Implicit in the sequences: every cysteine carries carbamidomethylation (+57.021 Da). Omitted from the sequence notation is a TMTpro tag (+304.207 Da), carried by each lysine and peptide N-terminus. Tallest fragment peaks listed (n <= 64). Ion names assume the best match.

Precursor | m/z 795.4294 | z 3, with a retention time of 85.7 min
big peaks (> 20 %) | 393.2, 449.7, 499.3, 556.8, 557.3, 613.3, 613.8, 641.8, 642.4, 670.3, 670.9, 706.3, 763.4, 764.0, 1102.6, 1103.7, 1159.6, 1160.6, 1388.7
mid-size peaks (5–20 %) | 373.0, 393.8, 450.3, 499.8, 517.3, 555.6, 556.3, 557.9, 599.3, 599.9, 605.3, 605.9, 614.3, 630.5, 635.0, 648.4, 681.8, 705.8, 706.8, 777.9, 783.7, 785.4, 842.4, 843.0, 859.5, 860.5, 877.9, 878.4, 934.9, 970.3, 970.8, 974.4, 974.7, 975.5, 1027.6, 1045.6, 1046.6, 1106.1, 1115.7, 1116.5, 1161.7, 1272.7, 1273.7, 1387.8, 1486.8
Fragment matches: 517.3 [y5], 630.5 [y6], 859.5 [y9], 1045.6 [y11], 1102.6 [y12], 1159.6 [y13], 1272.7 [y14], 1387.8 [y15], 1486.8 [y16], 648.4 [b3], 785.4 [b4], 393.2 [b4(2+)], 449.7 [b5(2+)], 556.8 [b7(2+)], 613.3 [b8(2+)], 641.8 [b9(2+)], 670.3 [b10(2+)], 706.3 [b11(2+)], 763.4 [b12(2+)], 877.9 [b15(2+)], 934.9 [b16(2+)], 970.3 [b17(2+)], 1027.6 [y11-H2O], 499.3 [b6(2+) or y5-H2O], 860.5 [y9+i], 1046.6 [y11+i], 1160.6 [y13+i], 1273.7 [y14+i]
Peptide: DVEHLVDIGGADGTAIASLAR (firm)
Modified residues: only the fixed ones
Molecular formula: C96[13C]7H171N27[15N]2O35
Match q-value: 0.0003
Protein: O-methyltransferase (KY5_7330, A0A291QLA8)
Location: 179-199
Neutral mass: 2383.266 Da
Residues the ladder does not order: D1-E3, G13-A15, S18-R21

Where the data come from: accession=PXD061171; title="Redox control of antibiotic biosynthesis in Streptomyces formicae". Species of origin: Streptomyces formicae. The sample: material: whole-cell biomass; medium: SFM agar; time: 5 days growth. The peptides come from proteins digested with trypsin. Tandem mass spectra were obtained on Orbitrap Eclipse by means of CID fragmentation. Fragments were measured at unit resolution, so match them within 0.5 m/z.